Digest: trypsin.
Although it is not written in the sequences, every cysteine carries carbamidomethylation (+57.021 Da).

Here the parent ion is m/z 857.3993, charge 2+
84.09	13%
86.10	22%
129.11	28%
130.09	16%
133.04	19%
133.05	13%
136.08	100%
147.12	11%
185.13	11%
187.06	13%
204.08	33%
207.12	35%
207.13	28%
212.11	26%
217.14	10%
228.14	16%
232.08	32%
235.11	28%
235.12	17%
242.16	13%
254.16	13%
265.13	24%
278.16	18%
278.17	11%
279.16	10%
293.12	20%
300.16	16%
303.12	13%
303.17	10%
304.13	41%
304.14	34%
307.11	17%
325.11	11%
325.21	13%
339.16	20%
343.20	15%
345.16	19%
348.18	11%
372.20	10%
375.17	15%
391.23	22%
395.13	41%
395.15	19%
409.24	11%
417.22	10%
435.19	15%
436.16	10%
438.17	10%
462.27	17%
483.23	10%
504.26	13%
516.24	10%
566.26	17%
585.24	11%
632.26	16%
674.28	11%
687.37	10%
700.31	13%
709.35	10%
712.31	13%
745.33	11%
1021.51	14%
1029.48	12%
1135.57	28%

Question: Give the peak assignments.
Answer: 278.16 (y2) | 391.23 (y3) | 462.27 (y4) | 1021.51 (y9) | 1135.57 (y10) | 235.11 (b2) | 395.13 (b3) | 207.12 (a2) | 133.04 (imm. C(cam))

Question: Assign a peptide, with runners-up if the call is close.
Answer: YACALNGCTQLALMK - confident

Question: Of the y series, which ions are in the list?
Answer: y2, y3, y4, y9 and y10.

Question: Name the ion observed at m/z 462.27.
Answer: The identity of the m/z 462.27 peak is y4: the last 4 residues (ALMK), charge 1+.

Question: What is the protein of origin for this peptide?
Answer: Adenylosuccinate synthetase (purA, P56137, Helicobacter pylori), residues 308 to 322.